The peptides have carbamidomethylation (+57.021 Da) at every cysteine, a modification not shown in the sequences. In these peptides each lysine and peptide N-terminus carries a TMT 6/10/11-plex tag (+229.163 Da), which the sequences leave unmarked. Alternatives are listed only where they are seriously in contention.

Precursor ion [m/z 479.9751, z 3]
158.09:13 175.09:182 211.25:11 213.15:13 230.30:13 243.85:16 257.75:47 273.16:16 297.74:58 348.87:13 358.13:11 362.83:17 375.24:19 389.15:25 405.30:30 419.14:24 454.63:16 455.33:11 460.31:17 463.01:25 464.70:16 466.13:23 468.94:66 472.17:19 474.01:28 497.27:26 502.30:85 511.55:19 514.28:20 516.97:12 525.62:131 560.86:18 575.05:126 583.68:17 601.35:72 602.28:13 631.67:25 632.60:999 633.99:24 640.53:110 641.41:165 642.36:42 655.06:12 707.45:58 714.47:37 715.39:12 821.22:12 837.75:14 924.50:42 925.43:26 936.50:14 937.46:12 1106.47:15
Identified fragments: 175.09 y(1) +R | 389.15 y(3) +VD | 502.30 y(4) +L | 601.35 y(5) +V | 714.47 y(6) +L | 924.50 y(8) +PL | 463.01 y(8)++ | 514.28 b(2) +QR | 257.75 b(2)++ | 419.14 b(5)++ +PLL | 468.94 b(6)++ +V | 525.62 b(7)++ +L | 575.05 b(8)++ +V | 632.60 b(9)++ +D | 405.30 y(7)-H2O++ | 497.27 b(2)-NH3 | 707.45 b(4)-NH3 | 474.01 prec-H2O+++ | 602.28 y(5) 13C | 715.39 y(6) 13C | 925.43 y(8) 13C
Top candidate: QRPLLVLVDR
Probability: 0.99
Modifications: only the fixed ones
Calculated mass: 1436.9030 Da
Precursor mass error: +0.3 ppm
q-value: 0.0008
Measured neutral mass: 1436.903 Da
Order not shown by the fragments: Q1-R2, P3-L4

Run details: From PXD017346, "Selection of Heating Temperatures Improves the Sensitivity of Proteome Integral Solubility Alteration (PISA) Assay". The sample was taken from Homo sapiens. Enzymatic digestion was performed using trypsin. Instrument = Orbitrap Fusion; fragmentation = CID. The fragment scans are low resolution (about ±0.5 m/z).